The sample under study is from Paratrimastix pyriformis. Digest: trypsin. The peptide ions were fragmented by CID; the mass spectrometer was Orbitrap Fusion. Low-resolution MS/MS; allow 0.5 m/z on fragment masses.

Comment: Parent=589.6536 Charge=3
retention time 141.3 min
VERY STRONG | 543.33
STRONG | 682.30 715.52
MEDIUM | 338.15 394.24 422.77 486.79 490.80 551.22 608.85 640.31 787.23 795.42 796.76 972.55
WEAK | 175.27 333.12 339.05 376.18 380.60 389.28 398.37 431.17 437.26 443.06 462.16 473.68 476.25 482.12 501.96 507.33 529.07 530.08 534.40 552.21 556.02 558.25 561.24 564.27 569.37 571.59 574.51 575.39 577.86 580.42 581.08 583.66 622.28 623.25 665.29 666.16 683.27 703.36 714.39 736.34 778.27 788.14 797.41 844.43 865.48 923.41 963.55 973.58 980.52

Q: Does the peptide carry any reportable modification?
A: Affirmative: a TMT 6/10/11-plex tag on the N-terminus.

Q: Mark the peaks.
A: y(2) at 338.15; b(5)++ at 394.24; y(6)++ at 398.37; b(6)++ at 422.77; y(3) at 437.26; b(7)++ at 486.79; y(8)++ at 490.80; b(8)++ at 543.33; y(4) at 551.22; y(4) M+1 at 552.21; y(9)++ at 564.27; b(3) at 569.37; b(9)++ at 608.85; b(4) at 640.31; y(5)-NH3 at 665.29; y(5) at 682.30; y(5) M+1 at 683.27; b(11)++ at 715.52; y(6) at 795.42; b(12)++ at 796.76; b(6) at 844.43; y(7) at 923.41; b(7) at 972.55; b(7) M+1 at 973.58; y(8) at 980.52

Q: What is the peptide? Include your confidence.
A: {"(+229.16)-LPEAFGQLMNVYR": "high, 99%"}

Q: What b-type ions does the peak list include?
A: b3, b4, b5, b6, b7, b8, b9, b11 and b12.